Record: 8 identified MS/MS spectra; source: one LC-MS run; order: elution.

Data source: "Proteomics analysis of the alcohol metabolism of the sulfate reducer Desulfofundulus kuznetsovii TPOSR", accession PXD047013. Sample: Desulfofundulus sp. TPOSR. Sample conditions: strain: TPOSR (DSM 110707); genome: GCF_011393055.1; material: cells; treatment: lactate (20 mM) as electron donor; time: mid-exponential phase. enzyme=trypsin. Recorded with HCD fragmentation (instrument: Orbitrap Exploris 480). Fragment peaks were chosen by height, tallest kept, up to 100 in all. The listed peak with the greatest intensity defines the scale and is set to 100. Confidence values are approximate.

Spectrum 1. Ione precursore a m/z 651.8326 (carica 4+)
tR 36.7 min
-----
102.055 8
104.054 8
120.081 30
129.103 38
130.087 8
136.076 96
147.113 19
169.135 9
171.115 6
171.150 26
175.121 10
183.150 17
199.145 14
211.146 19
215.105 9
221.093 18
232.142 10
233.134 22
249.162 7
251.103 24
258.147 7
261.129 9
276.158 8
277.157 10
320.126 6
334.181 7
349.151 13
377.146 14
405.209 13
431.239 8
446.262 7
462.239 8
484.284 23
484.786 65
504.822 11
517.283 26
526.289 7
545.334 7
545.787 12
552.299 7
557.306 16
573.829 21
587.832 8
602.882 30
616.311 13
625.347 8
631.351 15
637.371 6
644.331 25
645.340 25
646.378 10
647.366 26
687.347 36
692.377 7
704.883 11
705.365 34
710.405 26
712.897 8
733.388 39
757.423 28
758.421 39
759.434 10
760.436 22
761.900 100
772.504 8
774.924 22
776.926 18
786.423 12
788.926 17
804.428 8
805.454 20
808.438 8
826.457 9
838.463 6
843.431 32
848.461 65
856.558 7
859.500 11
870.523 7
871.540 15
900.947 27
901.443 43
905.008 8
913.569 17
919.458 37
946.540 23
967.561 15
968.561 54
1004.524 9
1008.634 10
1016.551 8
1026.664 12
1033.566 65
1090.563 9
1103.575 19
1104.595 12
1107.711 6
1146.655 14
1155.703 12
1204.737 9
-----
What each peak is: 175.121 (y1 +R), 405.209 (y3 +TE), 760.436 (y6 +NKI), 859.500 (y7 +V), 946.540 (y8 +S), 1033.566 (y9 +S), 517.283 (y9++), 1146.655 (y10 +I), 573.829 (y10++), 647.366 (y11++ +F), 704.883 (y12++ +D), 733.388 (y13++ +G), 761.900 (y14++ +G), 843.431 (y15++ +Y), 900.947 (y16++ +D), 462.239 (b4), 705.365 (b7 +TAA), 804.428 (b8 +V), 919.458 (b9 +D), 1016.551 (y9-NH3), 616.311 (b6-H2O), 687.347 (b7-H2O), 786.423 (b8-H2O), 901.443 (b9-H2O), 102.055 (a1), 171.115 (internal AV), 215.105 (internal VD), 221.093 (internal YG), 320.126 (internal GDF), 377.146 (internal GGDF), 120.081 (immonium F), 136.076 (immonium Y)
Top hit: EGFKTAAVDYGGDFISSVNKITER (0.99)
PTMs: none
Monoisotopic mass: 2603.2867 Da
Precursor mass error: +5.6 ppm

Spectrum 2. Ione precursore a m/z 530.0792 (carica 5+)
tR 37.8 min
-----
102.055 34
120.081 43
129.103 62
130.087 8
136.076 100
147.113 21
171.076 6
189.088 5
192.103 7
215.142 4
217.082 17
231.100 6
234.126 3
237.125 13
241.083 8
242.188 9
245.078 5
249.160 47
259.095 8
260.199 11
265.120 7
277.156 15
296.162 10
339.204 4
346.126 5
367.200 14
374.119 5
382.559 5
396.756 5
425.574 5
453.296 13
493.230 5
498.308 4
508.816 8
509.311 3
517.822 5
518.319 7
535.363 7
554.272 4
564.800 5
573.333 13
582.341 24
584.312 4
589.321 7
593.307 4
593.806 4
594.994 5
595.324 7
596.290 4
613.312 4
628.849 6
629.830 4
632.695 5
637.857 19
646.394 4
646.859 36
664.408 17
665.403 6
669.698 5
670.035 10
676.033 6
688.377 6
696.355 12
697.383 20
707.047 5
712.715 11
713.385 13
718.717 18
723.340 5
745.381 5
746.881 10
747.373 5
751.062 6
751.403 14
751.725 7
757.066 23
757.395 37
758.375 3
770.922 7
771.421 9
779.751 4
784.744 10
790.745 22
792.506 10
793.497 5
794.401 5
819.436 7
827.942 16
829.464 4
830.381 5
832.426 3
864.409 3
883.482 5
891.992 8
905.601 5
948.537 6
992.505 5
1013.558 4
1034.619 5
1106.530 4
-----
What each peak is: 147.113 (y1 +K), 260.199 (y2 +I), 535.363 (y4 +FK), 664.408 (y5 +E), 792.506 (y6 +K), 396.756 (y6++), 905.601 (y7 +L), 453.296 (y7++), 1034.619 (y8 +E), 517.822 (y8++), 582.341 (y9++ +E), 646.859 (y10++ +E), 697.383 (y11++ +T), 770.922 (y12++ +F), 827.942 (y13++ +N), 891.992 (y14++ +K), 594.994 (y14+++), 948.537 (y15++ +L), 632.695 (y15+++), 718.717 (y17+++ +EE), 757.066 (y18+++ +D), 790.745 (y19+++ +T), 277.156 (b2 +IY), 493.230 (b4 +TD), 864.409 (b7 +EEL), 992.505 (b8 +K), 1106.530 (b9 +N), 129.103 (y1-H2O), 130.087 (y1-NH3), 242.188 (y2-H2O), 646.394 (y5-H2O), 508.816 (y8-H2O++), 509.311 (y8-NH3++), 573.333 (y9-H2O++), 637.857 (y10-H2O++), 688.377 (y11-H2O++), 819.436 (y13-NH3++), 883.482 (y14-NH3++), 249.160 (a2), 189.088 (internal TD-CO), 217.082 (internal TD), 231.100 (internal TE), 237.125 (internal YT-CO), 241.083 (internal EE-H2O), 245.078 (internal DE), 259.095 (internal EE), 265.120 (internal YT), 346.126 (internal TDE), 374.119 (internal DEE), 102.055 (immonium E), 120.081 (immonium F), 136.076 (immonium Y), 595.324 (y14+++ isotope), 757.395 (y18+++ isotope), 771.421 (y12++ isotope)
Top hit: IYTDEELKNFTEEELKEFKIK (0.99)
PTMs: none
Monoisotopic mass: 2645.3476 Da
Precursor mass error: +4.5 ppm

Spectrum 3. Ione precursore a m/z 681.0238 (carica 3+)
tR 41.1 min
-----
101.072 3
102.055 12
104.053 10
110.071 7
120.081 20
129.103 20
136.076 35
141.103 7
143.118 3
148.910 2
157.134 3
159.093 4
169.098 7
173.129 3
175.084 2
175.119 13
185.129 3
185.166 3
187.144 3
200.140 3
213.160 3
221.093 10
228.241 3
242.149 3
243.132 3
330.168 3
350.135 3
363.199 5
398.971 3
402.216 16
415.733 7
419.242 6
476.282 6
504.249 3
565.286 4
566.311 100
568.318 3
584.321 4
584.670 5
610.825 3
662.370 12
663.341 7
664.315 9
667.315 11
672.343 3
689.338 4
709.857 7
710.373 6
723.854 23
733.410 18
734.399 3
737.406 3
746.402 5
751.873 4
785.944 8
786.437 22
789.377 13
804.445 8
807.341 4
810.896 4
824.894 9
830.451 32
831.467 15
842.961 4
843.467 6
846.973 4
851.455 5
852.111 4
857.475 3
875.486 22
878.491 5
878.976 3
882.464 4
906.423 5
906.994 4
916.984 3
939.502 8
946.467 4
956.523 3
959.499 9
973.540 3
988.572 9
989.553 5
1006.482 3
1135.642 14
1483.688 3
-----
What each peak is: 733.410 (y6), 804.445 (y7 +A), 875.486 (y8 +A), 988.572 (y9 +I), 1135.642 (y10 +F), 568.318 (y10++), 746.402 (y13++ +EQV), 939.502 (y17++), 221.093 (b2 +YG), 350.135 (b3 +E), 807.341 (b7), 906.423 (b8 +V), 129.103 (y1-H2O), 786.437 (y7-H2O), 857.475 (y8-H2O), 737.406 (y13-H2O++), 330.168 (internal ESL), 504.249 (internal EQVF), 101.072 (immonium Q), 102.055 (immonium E), 120.081 (immonium F), 136.076 (immonium Y)
Top hit: YGESLEQVFIAASELKEK (0.99)
PTMs: none
Monoisotopic mass: 2040.0415 Da
Precursor mass error: +3.9 ppm

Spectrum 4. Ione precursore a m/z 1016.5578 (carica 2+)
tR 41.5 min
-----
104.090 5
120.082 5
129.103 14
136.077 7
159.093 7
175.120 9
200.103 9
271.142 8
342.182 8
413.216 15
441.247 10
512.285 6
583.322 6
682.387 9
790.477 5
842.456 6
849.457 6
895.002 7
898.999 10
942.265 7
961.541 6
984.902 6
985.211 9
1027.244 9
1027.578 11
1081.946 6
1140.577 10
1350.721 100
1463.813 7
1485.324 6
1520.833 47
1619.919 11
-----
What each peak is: 175.120 (y1 +R), 849.457 (y8), 1140.577 (y10 +YQ), 1350.721 (y12 +PL), 1463.813 (y13 +L), 1520.833 (y14 +G), 1619.919 (y15 +V), 342.182 (b4), 413.216 (b5 +A), 512.285 (b6 +V), 682.387 (b8 +GL), 200.103 (internal AQ), 271.142 (internal AAQ), 136.077 (immonium Y)
Top hit: AAAQAVGLPLYQYLGGVNAR (0.90)
PTMs: none
Monoisotopic mass: 2031.0902 Da
Precursor mass error: +5.4 ppm

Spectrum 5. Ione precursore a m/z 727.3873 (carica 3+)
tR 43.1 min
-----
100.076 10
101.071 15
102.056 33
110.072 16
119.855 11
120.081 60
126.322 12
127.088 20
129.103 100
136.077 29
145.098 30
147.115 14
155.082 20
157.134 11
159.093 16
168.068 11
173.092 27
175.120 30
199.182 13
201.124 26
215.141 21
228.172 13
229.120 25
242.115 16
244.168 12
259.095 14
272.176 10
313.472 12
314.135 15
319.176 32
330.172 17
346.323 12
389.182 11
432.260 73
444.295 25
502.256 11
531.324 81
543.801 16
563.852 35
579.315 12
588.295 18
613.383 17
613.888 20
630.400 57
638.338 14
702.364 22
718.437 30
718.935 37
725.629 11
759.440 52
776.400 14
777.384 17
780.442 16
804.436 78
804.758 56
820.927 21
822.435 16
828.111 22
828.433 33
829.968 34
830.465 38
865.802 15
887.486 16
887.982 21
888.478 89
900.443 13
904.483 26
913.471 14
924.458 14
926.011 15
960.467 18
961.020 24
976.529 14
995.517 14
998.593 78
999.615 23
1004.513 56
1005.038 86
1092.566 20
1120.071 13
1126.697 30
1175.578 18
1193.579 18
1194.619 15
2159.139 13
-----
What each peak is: 175.120 (y1 +R), 319.176 (y3 +SG), 432.260 (y4 +L), 531.324 (y5 +V), 630.400 (y6 +V), 759.440 (y7 +E), 888.478 (y8 +E), 780.442 (y14++), 829.968 (y15++ +V), 887.486 (y16++ +D), 961.020 (y17++ +F), 1004.513 (y18++ +S), 173.092 (b2 +AT), 777.384 (b7), 924.458 (b8 +F), 1092.566 (b10 +PA), 1193.579 (b11 +T), 995.517 (y18-H2O++), 155.082 (b2-H2O), 242.115 (b3-H2O), 389.182 (b4-H2O), 502.256 (b9-H2O++), 1175.578 (b11-H2O), 588.295 (b11-H2O++), 638.338 (b12-NH3++), 702.364 (b13-H2O++), 145.098 (a2), 102.056 (immonium E), 120.081 (immonium F), 830.465 (y15++ isotope), 887.982 (y16++ isotope)
Top hit: ATSFDVRFPATVEEVVLSGR (0.99)
PTMs: none
Monoisotopic mass: 2179.1273 Da
Precursor mass error: +5.8 ppm

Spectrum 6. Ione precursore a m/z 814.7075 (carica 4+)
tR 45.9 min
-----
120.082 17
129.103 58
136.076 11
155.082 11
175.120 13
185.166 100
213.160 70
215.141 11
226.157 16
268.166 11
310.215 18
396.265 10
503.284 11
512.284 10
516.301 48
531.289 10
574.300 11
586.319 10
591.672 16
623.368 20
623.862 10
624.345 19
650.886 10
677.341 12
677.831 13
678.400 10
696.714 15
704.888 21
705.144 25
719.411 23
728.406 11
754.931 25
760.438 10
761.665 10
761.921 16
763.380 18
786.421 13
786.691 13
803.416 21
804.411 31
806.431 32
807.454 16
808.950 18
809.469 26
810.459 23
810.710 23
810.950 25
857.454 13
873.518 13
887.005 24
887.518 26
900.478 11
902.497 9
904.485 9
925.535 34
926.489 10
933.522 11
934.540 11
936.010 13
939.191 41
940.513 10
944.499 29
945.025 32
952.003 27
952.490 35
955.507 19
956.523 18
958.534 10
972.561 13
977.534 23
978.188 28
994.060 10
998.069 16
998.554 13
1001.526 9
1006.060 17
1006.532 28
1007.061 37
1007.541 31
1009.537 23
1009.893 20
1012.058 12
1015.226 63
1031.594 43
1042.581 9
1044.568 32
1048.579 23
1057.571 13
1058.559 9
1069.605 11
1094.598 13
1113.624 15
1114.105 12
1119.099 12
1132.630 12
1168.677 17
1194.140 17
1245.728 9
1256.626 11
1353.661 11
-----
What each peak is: 175.120 (y1 +R), 806.431 (y6), 934.540 (y7 +K), 1031.594 (y8 +P), 516.301 (y8++), 1132.630 (y9 +T), 1245.728 (y10 +L), 623.368 (y10++), 808.950 (y13++ +KQD), 887.005 (y15++ +GV), 591.672 (y15+++), 994.060 (y17++ +VD), 1044.568 (y18++ +T), 696.714 (y18+++), 939.191 (y24+++), 977.534 (y25+++ +D), 1015.226 (y26+++ +I), 213.160 (b2 +LV), 809.469 (b7), 956.523 (b8 +F), 1069.605 (b9 +L), 1168.677 (b10 +V), 1006.060 (b18++), 936.010 (y16-NH3++), 761.921 (b14-H2O++), 185.166 (a2), 810.459 (precursor-NH3++++), 120.082 (immonium F), 810.710 (precursor-NH3++++ isotope)
Top hit: LVIDPDRFLVTVDGVKQDLTPKEFELLR (0.99)
PTMs: none
Monoisotopic mass: 3254.7915 Da
Precursor mass error: +2.9 ppm

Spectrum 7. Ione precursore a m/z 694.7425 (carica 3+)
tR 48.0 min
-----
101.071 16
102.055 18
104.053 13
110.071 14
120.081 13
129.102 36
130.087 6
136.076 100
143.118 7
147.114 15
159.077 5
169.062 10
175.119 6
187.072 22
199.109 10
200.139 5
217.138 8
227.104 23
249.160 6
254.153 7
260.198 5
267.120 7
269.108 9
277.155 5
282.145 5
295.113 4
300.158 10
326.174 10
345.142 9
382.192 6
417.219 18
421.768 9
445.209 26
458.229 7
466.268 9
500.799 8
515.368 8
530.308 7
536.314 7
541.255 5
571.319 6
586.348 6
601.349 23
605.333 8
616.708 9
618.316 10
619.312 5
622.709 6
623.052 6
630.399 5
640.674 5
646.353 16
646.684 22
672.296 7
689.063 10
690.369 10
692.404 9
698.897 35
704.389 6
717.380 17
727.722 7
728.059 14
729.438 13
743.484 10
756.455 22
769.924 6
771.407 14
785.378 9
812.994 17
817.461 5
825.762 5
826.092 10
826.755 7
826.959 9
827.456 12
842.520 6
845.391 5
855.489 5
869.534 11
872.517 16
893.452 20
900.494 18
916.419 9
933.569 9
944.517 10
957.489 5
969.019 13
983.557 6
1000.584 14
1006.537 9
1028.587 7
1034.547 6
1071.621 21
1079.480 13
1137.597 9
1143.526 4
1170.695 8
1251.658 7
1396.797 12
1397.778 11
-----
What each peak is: 175.119 (y1 +R), 417.219 (y3 +NQ), 530.308 (y4 +L), 601.349 (y5 +A), 729.438 (y6 +K), 842.520 (y7 +L), 421.768 (y7++), 1028.587 (y9 +GE), 692.404 (y12++ +EIL), 756.455 (y13++ +K), 812.994 (y14++ +L), 869.534 (y15++ +L), 933.569 (y16++ +Q), 622.709 (y16+++), 345.142 (b3 +SEQ), 458.229 (b4 +L), 571.319 (b5 +L), 689.063 (precursor-NH3+++), 101.071 (immonium Q), 102.055 (immonium E)
Top hit: SEQLLKEILGELKALNQR (0.90)
PTMs: none
Monoisotopic mass: 2081.1845 Da
Precursor mass error: +10.2 ppm
Further peaks fit a co-eluting peptide: EGLYMIMHFNAAPEVAQELDRVLK (4+), giving 147.114 (y1), 187.072 (b2), 260.198 (y2), 300.158 (b3), 515.368 (y4), 630.399 (y5), 743.484 (y6), 1000.584 (y8), 1071.621 (y9), 1170.695 (y10)

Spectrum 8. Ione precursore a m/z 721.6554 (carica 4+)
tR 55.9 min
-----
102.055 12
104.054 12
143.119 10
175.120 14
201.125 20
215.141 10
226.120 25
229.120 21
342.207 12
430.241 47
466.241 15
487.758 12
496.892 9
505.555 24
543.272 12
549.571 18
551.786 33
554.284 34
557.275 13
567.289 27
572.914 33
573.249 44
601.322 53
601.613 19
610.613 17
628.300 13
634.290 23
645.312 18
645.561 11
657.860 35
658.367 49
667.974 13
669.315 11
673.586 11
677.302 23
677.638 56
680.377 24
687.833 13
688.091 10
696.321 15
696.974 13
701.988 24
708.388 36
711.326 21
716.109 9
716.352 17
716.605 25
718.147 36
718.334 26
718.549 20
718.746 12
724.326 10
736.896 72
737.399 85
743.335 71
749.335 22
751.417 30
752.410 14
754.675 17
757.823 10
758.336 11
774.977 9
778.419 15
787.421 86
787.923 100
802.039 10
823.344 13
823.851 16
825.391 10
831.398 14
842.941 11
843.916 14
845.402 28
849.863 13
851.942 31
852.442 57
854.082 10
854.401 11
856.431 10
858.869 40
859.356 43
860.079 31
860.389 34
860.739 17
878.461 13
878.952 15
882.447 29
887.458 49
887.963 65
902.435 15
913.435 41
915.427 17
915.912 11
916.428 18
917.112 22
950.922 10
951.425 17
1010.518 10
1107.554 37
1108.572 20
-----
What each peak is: 175.120 (y1 +R), 466.241 (y4 +SGF), 567.289 (y5 +T), 680.377 (y6 +L), 751.417 (y7 +A), 882.447 (y8 +M), 1010.518 (y9 +Q), 1107.554 (y10 +P), 554.284 (y10++), 229.120 (b2 +EV), 342.207 (b3 +L), 774.977 (b14++), 887.458 (y16-H2O++), 887.963 (y16-NH3++), 752.410 (b7-NH3), 102.055 (a1), 201.125 (a2), 104.054 (immonium M)
Top hit: EVLVAEKIPLELLTEVPQMALTSGFR (0.90)
PTMs: none
Monoisotopic mass: 2882.5827 Da
Precursor mass error: +3.4 ppm